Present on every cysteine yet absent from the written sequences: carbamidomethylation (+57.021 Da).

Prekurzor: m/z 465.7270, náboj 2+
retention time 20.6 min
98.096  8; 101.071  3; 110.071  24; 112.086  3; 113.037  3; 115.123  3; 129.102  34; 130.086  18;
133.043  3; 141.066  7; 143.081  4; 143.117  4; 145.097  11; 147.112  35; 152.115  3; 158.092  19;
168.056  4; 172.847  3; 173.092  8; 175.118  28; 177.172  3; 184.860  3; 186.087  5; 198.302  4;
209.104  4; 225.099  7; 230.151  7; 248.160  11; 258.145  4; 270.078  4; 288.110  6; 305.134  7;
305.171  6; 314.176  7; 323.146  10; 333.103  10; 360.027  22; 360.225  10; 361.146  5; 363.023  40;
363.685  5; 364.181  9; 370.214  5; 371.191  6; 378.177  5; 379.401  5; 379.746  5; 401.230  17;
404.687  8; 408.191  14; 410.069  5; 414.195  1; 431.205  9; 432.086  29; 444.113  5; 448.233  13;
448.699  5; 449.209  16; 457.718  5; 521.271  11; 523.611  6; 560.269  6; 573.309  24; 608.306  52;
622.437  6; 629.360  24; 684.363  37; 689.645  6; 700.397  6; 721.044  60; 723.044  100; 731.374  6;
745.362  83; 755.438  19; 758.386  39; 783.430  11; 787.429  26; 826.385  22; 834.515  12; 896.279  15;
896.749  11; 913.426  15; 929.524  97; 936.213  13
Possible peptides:
#1 NAHSICTK, probability 0.99
PTMs: only the fixed ones
Formula: C37H63N13O13S
Precursor mass error: +0.6 ppm
Explained intensity: 27%
Order not shown by the fragments: N1-A2
Peak annotations: 147.112 y1; 248.160 y2; 408.191 y3; 521.271 y4; 608.306 y5; 745.362 y6; 186.087 b2; 323.146 b3; 129.102 y1-H2O; 130.086 y1-NH3; 230.151 y2-H2O; 364.181 y6-H2O²⁺; 305.134 b3-H2O; 158.092 a2; 110.071 imm(H); 133.043 imm(C(cam))

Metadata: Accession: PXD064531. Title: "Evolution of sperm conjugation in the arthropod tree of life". Sample conditions: organism: Cuerna striata; material: spermatostyles (pooled from several males); extract: SDS-PAGE gel slice, in-gel tryptic digest; fraction: gel slice 3. Proteins were subjected to digestion with trypsin. Spectra were acquired on Orbitrap Fusion Lumos.